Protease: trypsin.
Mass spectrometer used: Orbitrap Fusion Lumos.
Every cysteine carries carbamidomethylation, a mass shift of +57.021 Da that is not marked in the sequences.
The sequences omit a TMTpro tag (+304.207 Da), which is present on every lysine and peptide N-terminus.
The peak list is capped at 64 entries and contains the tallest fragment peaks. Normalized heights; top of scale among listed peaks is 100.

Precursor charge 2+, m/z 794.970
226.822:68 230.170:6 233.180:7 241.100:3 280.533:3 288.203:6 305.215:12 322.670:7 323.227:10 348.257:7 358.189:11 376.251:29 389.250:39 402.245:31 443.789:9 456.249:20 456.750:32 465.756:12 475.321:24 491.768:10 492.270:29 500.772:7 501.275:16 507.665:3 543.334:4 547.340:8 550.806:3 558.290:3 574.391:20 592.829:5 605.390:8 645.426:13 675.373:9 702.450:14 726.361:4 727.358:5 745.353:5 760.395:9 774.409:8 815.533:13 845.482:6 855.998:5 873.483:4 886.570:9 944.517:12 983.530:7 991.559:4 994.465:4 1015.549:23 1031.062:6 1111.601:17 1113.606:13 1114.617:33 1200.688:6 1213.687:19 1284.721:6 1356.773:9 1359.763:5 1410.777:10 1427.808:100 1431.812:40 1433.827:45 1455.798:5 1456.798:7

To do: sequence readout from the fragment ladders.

With a charge of 2+, the precursor at m/z 794.970 amounts to 1587.925 Da as a neutral molecule.

Reading from the C-terminal end, the y series starts at water plus a proton (19.018):
y2 288.203: +269.185 = a gap, perhaps L/I + R
y3 389.250: +101.047 = T
y(n) 774.409: +385.159 = an open gap
y(n) 944.517: +170.108 = a gap, perhaps A + V, or G + L/I
y(n) 1015.549: +71.032 = A
y(n) 1114.617: +99.068 = V
y(n) 1213.687: +99.070 = V
Going from the last y ion to the whole peptide (MH+): 375.25 = A with the terminal +304.21

b ladder, read from the N-terminal end, beginning with a proton (1.007):
b1 376.251: +375.244 = A with the terminal +304.21
b2 475.321: +99.070 = V
b3 574.391: +99.070 = V
b4 645.426: +71.035 = A
b5 702.450: +57.024 = G
b6 815.533: +113.083 = L/I
b7 886.570: +71.037 = A
b(n) 1200.688: +314.118 = a gap, perhaps Q + W
From the last b ion to the whole peptide (MH+ - H2O): 370.23 = an open gap

Reading, N- to C-terminus: AVVAGLA<gap 314.118>T<gap 269.185> (unresolved stretches are given as masses). Leu and Ile weigh the same, so both are written L.

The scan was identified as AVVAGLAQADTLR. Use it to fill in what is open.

314.118 Da is QAD, whose residues add up to 314.123.
269.185 Da is LR, whose residues add up to 269.185.
Peptide mass: 1587.927 Da (calculated).

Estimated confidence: confident
Fragment ions:
y2 288.203
intact tag 305.215
a1 348.257
b1 376.251
y3 389.250
b2 475.321
y5-NH3 558.290
b3 574.391
b4 645.426
b5 702.450
y7 774.409
b6 815.533
b7 886.570
y9 944.517
y10 1015.549
y11 1114.617
b10 1200.688
y12 1213.687
b11-NH3 1284.721